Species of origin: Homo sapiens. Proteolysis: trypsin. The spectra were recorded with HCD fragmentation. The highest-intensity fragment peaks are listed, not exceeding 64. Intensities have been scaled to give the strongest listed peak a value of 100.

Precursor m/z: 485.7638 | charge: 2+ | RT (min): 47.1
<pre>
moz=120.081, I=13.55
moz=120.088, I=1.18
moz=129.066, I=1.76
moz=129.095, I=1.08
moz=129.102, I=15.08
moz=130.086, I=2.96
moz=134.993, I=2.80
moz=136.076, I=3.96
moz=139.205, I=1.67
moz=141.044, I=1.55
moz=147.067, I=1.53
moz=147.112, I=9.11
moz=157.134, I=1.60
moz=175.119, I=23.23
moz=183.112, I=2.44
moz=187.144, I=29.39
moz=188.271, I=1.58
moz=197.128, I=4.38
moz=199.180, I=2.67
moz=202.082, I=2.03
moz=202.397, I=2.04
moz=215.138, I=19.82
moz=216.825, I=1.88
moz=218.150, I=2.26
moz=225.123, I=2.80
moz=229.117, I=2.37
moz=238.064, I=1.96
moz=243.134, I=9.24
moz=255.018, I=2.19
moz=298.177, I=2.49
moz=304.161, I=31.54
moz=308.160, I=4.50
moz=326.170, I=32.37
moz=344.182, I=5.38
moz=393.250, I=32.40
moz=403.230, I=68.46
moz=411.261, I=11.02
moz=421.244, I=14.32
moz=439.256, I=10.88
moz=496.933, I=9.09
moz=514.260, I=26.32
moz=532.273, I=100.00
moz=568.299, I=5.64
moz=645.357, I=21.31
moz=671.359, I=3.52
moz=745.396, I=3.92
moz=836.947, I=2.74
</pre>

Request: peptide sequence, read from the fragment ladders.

Precursor (2+) at m/z 485.7638: neutral mass 969.513 Da.

The y series goes from the C-terminus, and its starting value is water plus a proton (19.018):
y1 175.119: +156.101 = R
y2 304.161: +129.042 = E
y3 403.230: +99.069 = V
y4 532.273: +129.043 = E
y5 645.357: +113.084 = L/I
The last y ion falls 325.16 short of MH+, which corresponds to unidentified residues

We read the b series from the N-terminus, starting from a proton (1.007):
b(n) 225.123: +224.116 = unidentified residues
b(n) 326.170: +101.047 = T
b(n) 439.256: +113.086 = L/I
b(n) 568.299: +129.043 = E
Final b -> MH+ less water: 384.21 = unidentified residues

So far the sequence reads [224.116 Da]TLEVER, with masses in place of the unread parts. Read L as L or I.

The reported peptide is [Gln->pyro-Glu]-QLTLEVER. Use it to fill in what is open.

224.116 = [Gln->pyro-Glu]-QL (calculated 224.116)
Peptide mass: 969.513 Da (calculated).

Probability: 99%
Peak identities:
175.119 y1
187.144 internal LT-CO
197.128 a2
215.138 internal LT
225.123 b2
229.117 internal EV
243.134 internal LE
298.177 a3
304.161 y2
308.160 b3-H2O
326.170 b3
344.182 internal TLE
403.230 y3
411.261 a4
421.244 b4-H2O
439.256 b4
514.260 y4-H2O
532.273 y4
568.299 b5
645.357 y5